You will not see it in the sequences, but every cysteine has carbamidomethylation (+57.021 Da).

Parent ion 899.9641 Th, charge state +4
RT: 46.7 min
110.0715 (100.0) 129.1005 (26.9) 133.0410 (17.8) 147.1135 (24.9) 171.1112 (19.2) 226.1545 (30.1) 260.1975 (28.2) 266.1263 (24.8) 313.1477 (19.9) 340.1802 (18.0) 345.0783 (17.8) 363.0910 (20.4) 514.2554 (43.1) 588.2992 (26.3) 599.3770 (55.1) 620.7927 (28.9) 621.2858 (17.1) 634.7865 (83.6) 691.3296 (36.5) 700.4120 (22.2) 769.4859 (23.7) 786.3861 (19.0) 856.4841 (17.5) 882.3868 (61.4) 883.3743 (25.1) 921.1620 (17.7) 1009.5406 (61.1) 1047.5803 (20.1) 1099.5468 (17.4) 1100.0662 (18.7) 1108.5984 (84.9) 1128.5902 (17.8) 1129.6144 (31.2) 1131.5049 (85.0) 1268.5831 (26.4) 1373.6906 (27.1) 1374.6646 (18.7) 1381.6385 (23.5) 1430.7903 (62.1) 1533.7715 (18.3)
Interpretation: DSCYSPKPPVHLPTPSSTSKPNTASFLTPLEIK 0.90
Mods: only the fixed ones; Molecular formula: C161H254N40O51S; Theoretical neutral mass: 3595.8232 Da; Error: +1.1 ppm; Explained intensity: 64%
Fragment annotation: 110.0715 imm(H), 129.1005 y1-H2O, 133.0410 imm(C(cam)), 147.1135 y1, 226.1545 int(PK), 260.1975 y2, 313.1477 int(PNT), 363.0910 b3, 588.2992 int(PSSTSK), 599.3770 y5, 634.7865 b11^2+, 691.3296 b12^2+, 700.4120 y6, 1009.5406 y19^2+, 1100.0662 y21-NH3^2+, 1108.5984 y21^2+, 1131.5049 b10, 1268.5831 b11, 1381.6385 b12, 1430.7903 y13

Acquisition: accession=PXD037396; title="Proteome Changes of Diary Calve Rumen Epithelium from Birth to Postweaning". Organism of origin: Bos taurus. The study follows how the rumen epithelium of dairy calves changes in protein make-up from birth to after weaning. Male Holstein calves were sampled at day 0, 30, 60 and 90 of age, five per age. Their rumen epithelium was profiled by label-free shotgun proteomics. Sample conditions: strain: Holstein; material: rumen epithelium. The protein sample was treated with trypsin for digestion. Setup: Q Exactive HF, HCD.